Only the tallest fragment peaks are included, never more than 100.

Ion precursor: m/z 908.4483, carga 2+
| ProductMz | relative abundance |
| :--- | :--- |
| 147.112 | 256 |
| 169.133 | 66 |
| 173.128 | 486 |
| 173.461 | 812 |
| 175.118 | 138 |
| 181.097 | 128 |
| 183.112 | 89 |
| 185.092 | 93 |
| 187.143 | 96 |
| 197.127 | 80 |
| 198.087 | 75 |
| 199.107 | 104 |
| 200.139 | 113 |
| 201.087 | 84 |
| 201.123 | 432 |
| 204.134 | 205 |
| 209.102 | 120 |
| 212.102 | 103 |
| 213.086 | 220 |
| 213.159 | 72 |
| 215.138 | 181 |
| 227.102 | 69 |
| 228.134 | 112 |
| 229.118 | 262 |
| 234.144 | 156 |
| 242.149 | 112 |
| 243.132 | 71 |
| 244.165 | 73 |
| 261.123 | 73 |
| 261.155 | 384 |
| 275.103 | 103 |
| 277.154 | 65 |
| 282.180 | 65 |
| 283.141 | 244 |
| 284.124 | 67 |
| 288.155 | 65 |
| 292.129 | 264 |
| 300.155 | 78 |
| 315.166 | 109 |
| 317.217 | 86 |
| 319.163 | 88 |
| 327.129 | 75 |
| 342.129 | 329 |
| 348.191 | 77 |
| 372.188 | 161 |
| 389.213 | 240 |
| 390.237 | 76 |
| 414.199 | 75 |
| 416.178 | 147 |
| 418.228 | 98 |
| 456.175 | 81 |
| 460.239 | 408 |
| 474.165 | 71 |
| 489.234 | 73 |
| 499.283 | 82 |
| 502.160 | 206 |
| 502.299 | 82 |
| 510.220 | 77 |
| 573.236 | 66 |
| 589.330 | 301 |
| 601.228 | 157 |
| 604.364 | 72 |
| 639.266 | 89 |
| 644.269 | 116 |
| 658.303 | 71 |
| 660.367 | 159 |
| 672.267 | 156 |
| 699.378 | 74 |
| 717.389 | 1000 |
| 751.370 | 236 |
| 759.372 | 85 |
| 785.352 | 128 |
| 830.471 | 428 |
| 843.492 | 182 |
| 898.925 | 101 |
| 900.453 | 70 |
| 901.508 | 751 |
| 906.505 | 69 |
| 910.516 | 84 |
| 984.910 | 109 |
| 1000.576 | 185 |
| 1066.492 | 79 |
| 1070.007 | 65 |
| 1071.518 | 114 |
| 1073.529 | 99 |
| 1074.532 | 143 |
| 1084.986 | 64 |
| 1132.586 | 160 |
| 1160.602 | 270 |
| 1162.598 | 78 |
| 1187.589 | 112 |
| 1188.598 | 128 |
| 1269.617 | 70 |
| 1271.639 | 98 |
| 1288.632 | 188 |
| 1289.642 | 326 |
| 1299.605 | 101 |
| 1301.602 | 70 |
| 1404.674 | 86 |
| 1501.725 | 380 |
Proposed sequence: SLNPDEC[Carbamidomethyl]VALGASIQGGK 50%; alternatively SLNPDEC[Carbamidomethyl]VAIGASIQGGK 50%
Measured neutral mass: 1814.882 Da
Fragment matches (best match):
y1	147.112
a2	173.128
b2-18	183.112
internal-PD-28	185.092
internal-LN-28	200.139
b2	201.123
y2	204.134
internal-NP	212.102
internal-PD	213.086
internal-LN	228.134
internal-IQ	242.149
y3	261.155
b3	315.166
internal-NPD	327.129
internal-PDE	342.129
y4-17	372.188
y4	389.213
internal-PDEC[Carbamidomethyl]	502.160
y5	502.299
b5-17	510.220
y6	589.330
internal-PDEC[Carbamidomethyl]V	601.228
b6-17	639.266
y7	660.367
internal-PDEC[Carbamidomethyl]VA	672.267
y8-18	699.378
y8	717.389
y15(2+)	751.370
y9	830.471
y10	901.508
y11	1000.576
y12	1160.602
y13-18	1271.639
y13	1289.642
y14	1404.674
y15	1501.725

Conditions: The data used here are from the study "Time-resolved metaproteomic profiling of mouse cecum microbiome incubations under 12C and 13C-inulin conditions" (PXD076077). Peptides were generated by digestion with trypsin. Spectra were recorded on Orbitrap Fusion using HCD fragmentation.